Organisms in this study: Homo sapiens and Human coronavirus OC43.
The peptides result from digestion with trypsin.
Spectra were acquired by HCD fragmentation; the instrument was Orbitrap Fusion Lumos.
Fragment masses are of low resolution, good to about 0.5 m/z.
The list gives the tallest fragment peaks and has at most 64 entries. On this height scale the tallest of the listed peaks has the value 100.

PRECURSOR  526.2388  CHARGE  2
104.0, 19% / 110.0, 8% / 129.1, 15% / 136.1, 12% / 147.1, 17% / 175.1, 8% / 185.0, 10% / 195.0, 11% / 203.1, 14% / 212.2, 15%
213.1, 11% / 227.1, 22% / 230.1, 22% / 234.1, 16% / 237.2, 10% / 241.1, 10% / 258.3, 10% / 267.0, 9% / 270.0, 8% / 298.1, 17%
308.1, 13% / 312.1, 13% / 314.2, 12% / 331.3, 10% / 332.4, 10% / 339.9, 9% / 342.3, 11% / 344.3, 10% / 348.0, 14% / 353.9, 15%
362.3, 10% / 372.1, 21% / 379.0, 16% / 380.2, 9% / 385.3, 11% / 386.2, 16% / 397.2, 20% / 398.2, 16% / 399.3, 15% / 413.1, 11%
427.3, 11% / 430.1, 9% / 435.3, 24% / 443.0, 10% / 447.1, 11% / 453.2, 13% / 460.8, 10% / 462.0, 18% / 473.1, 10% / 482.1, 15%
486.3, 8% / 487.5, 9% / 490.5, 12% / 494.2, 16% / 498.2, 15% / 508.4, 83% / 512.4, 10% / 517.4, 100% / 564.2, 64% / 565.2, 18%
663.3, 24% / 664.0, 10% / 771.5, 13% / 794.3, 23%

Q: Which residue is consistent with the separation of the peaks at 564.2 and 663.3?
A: That is a gap of 99.1, so it matches valine (V) (residue mass 99.1).

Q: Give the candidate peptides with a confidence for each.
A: QEMVESNSK
Posterior probability: 0.99

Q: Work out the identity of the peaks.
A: 517.4 precursor-H2O++, 564.2 y5+, 663.3 y6+, 435.3 y4+, 794.3 y7+, 230.1 a2+, 372.1 b3-NH3+, 104.0 imm M, 565.2 y5+ isotope, 147.1 y1+, 234.1 y2+, 129.1 y1-H2O+, 348.0 y3+, 241.1 b2-NH3+

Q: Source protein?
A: Interleukin-17 receptor A (IL17RA, Q96F46, Homo sapiens), residues 434 to 442.